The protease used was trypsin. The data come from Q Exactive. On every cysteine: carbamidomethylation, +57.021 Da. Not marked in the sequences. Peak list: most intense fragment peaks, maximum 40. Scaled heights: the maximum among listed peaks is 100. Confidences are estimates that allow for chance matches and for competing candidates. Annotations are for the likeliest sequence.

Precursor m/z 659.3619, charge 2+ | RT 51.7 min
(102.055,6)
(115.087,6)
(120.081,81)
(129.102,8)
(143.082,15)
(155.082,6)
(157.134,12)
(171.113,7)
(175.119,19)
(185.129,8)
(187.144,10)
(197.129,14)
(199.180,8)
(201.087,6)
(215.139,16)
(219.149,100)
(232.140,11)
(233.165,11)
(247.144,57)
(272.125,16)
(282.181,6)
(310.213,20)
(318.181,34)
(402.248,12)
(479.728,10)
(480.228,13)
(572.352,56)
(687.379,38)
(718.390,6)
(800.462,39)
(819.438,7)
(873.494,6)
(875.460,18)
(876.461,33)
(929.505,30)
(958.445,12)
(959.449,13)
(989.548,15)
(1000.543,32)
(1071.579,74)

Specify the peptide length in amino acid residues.
13 residues in total.

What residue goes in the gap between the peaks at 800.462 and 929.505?
Observed 129.043, residue mass 129.043, matched to glutamate (E).

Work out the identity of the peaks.
219.149 = a2; 120.081 = immonium F; 1071.579 = y11; 247.144 = b2; 572.352 = y6; 800.462 = y8; 687.379 = y7; 318.181 = b3; 1000.543 = y10; 929.505 = y9; 175.119 = y1; 272.125 = internal AAE; 143.082 = internal AA; 157.134 = internal LA-CO; 402.248 = y4; 232.140 = y2; 185.129 = internal LA; 171.113 = internal VA; 115.087 = internal AA-CO; 201.087 = internal AE; 102.055 = immonium E

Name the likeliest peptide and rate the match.
1) FVAAEIDGLAVGR (0.99)

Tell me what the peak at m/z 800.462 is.
The ion y8 accounts for m/z 800.462: the last 8 residues (IDGLAVGR), charge 1+.

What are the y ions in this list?
y1, y2, y4, y6, y7, y8, y9, y10 and y11.

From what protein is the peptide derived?
Methyltransferase (FRAAL2901, Q0RLQ9), residues 24 to 36.

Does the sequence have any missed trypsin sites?
Count: 0.